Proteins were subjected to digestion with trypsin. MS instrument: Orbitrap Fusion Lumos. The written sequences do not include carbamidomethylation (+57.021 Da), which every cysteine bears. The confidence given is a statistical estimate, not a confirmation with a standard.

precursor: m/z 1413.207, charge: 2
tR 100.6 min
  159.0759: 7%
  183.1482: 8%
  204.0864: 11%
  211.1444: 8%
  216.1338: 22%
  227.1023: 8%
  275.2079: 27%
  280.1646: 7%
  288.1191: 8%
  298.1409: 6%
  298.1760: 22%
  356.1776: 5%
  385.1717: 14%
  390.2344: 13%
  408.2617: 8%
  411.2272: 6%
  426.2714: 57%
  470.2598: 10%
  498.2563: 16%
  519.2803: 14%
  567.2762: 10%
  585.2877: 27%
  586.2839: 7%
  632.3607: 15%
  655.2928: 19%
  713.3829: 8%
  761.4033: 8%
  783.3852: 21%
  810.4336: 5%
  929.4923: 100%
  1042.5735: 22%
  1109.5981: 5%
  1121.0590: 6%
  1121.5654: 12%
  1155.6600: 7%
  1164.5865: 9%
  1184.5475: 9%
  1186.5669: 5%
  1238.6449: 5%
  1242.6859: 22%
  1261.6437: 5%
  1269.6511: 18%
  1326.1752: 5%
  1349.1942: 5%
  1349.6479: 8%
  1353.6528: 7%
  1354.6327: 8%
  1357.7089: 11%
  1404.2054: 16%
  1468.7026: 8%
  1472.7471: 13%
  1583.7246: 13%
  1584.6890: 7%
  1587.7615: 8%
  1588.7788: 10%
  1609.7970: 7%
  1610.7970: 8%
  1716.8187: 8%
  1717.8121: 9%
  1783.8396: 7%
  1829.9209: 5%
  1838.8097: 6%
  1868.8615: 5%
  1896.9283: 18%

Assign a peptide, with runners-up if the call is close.
SAEPLSKPWLEDDDSLLPAEIEDKK (prob. 99%)

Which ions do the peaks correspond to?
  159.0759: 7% [b2]
  183.1482: 8% [PL-CO internal]
  204.0864: 11% [none]
  211.1444: 8% [PL internal]
  216.1338: 22% [SK internal]
  227.1023: 8% [EP internal]
  275.2079: 27% [y2]
  280.1646: 7% [PLS-H2O internal]
  288.1191: 8% [b3]
  298.1409: 6% [AEP internal]
  298.1760: 22% [PLS internal]
  356.1776: 5% [none]
  385.1717: 14% [b4]
  390.2344: 13% [y3]
  408.2617: 8% [none]
  411.2272: 6% [none]
  426.2714: 57% [PLSK internal]
  470.2598: 10% [a5]
  498.2563: 16% [b5]
  519.2803: 14% [y4]
  567.2762: 10% [b6-H2O]
  585.2877: 27% [b6]
  586.2839: 7% [none]
  632.3607: 15% [y5]
  655.2928: 19% [PAEIED internal]
  713.3829: 8% [b7]
  761.4033: 8% [y6]
  783.3852: 21% [none]
  810.4336: 5% [b8]
  929.4923: 100% [y8]
  1042.5735: 22% [y9]
  1109.5981: 5% [b10]
  1121.0590: 6% [y19++]
  1121.5654: 12% [y19++ M+1]
  1155.6600: 7% [y10]
  1164.5865: 9% [y20++]
  1184.5475: 9% [none]
  1186.5669: 5% [none]
  1238.6449: 5% [b11]
  1242.6859: 22% [y11]
  1261.6437: 5% [none]
  1269.6511: 18% [y22++]
  1326.1752: 5% [none]
  1349.1942: 5% [none]
  1349.6479: 8% [none]
  1353.6528: 7% [none]
  1354.6327: 8% [none]
  1357.7089: 11% [y12]
  1404.2054: 16% [parent-H2O++]
  1468.7026: 8% [b13]
  1472.7471: 13% [y13]
  1583.7246: 13% [b14]
  1584.6890: 7% [none]
  1587.7615: 8% [y14]
  1588.7788: 10% [none]
  1609.7970: 7% [none]
  1610.7970: 8% [none]
  1716.8187: 8% [y15]
  1717.8121: 9% [y15 M+1]
  1783.8396: 7% [b16]
  1829.9209: 5% [none]
  1838.8097: 6% [none]
  1868.8615: 5% [none]
  1896.9283: 18% [b17]

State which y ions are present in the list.
y2, y3, y4, y5, y6, y8, y9, y10, y11, y12, y13, y14, y15, y19, y20 and y22.

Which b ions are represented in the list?
b2, b3, b4, b5, b6, b7, b8, b10, b11, b13, b14, b16 and b17.

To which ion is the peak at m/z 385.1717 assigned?
m/z: 385.1717 | Ion: b4 | Description: the first 4 residues (SAEP), charge 1+

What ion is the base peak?
m/z 929.4923: y8, the last 8 residues (PAEIEDKK), charge 1+.